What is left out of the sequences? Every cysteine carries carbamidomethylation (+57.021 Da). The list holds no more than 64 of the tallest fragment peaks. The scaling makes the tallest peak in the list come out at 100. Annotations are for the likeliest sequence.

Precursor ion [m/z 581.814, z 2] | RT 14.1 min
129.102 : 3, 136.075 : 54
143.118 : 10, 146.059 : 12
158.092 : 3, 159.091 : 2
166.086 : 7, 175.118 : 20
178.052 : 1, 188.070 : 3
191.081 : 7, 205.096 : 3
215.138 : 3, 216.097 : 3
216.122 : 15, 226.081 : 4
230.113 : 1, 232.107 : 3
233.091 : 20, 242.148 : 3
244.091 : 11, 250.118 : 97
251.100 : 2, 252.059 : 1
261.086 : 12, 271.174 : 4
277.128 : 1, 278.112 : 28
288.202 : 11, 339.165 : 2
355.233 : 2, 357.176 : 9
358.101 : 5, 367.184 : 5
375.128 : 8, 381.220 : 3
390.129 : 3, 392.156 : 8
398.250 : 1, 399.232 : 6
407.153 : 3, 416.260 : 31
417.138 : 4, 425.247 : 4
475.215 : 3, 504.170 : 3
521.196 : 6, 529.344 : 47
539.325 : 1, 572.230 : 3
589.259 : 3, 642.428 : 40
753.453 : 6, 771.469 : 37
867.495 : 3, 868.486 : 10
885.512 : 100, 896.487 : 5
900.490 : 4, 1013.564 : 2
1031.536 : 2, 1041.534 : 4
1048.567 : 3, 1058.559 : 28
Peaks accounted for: 136.075 -> Y immonium; 158.092 -> y1-NH3; 175.118 -> y1; 216.097 -> internal NE-CO; 226.081 -> internal NE-H2O; 242.148 -> internal IQ; 244.091 -> internal NE; 250.118 -> a2; 261.086 -> b2-NH3; 271.174 -> y2-NH3; 278.112 -> b2; 288.202 -> y2; 339.165 -> internal NEL-H2O; 355.233 -> internal LIQ; 357.176 -> internal NEL; 375.128 -> b3-NH3; 392.156 -> b3; 398.250 -> y3-H2O; 399.232 -> y3-NH3; 407.153 -> internal YNE; 416.260 -> y3; 504.170 -> b4-NH3; 521.196 -> b4; 529.344 -> y4; 642.428 -> y5; 753.453 -> y6-H2O; 771.469 -> y6; 867.495 -> y7-H2O; 868.486 -> y7-NH3; 885.512 -> y7; 1048.567 -> y8
Proposed sequence: NYNELIQLR - 99%
Modified residues: none
Calculated mass: 1161.6142 Da
Intensity explained: 77%
Backbone bonds with an ion: 8 of 8
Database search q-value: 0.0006

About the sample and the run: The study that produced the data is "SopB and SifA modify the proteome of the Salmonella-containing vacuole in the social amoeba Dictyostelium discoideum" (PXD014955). Species in the dataset: Dictyostelium discoideum and Salmonella enterica subsp. enterica serovar Typhimurium str. 14028S. Experimental condition: fraction: gel slice 1. The protein sample was treated with trypsin for digestion. Precursors were fragmented using HCD; instrument: Q Exactive.